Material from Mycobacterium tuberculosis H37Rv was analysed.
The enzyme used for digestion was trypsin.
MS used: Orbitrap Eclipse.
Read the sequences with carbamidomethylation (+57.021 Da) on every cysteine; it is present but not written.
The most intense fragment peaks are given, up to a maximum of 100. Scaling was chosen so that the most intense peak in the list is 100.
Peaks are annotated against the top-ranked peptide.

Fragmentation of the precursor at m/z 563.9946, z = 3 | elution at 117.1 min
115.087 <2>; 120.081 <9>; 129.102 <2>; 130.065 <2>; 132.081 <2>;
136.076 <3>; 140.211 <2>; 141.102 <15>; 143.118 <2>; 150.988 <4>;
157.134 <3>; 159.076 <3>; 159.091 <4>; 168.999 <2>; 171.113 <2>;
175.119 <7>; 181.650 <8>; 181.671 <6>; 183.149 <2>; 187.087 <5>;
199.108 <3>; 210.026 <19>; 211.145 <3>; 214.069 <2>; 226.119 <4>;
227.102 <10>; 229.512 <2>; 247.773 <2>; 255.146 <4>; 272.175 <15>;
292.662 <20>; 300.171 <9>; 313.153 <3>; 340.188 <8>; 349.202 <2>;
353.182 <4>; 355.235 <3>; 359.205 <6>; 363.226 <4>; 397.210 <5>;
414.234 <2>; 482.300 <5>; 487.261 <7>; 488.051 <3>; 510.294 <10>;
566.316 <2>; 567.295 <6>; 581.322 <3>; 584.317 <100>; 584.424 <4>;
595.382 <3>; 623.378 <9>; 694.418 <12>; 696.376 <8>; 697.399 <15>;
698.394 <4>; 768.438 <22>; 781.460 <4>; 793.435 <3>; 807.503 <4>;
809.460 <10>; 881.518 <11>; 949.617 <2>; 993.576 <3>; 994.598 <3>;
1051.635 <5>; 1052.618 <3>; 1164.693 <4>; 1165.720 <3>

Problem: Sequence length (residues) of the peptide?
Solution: Residues: 15.

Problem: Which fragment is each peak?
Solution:
143.118  internal LG-CO
159.091  immonium W
171.113  internal LG
175.119  y1
183.149  internal LP-CO
199.108  internal PE-CO
211.145  internal LP
226.119  internal PQ
227.102  internal PE
255.146  y2-NH3
272.175  y2
292.662  y5(2+)
300.171  b2
313.153  internal PQS
340.188  internal PEL
349.202  y6(2+)
355.235  internal GLLA
359.205  y3
397.210  internal PELG
487.261  y4
510.294  internal PELGL
566.316  y5-H2O
567.295  y5-NH3
584.317  y5
623.378  internal PELGLL
696.376  b6
697.399  y6
768.438  y7
781.460  a7
809.460  b7
881.518  y8
993.576  b9
994.598  y9
1051.635  y10
1164.693  y11

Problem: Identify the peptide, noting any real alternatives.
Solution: LWPELGLLALPQSPR, probability 0.99

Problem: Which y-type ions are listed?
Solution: y1, y2, y3, y4, y5, y6, y7, y8, y9, y10 and y11.

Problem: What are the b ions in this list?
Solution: b2, b6, b7 and b9.

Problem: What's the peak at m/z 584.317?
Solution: At m/z 584.317: y5, corresponding to the last 5 residues (PQSPR), charge 1+.

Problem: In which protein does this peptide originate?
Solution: tRNA (guanine-N(7)-)-methyltransferase (trmB, P9WFY9), residues 49 to 63.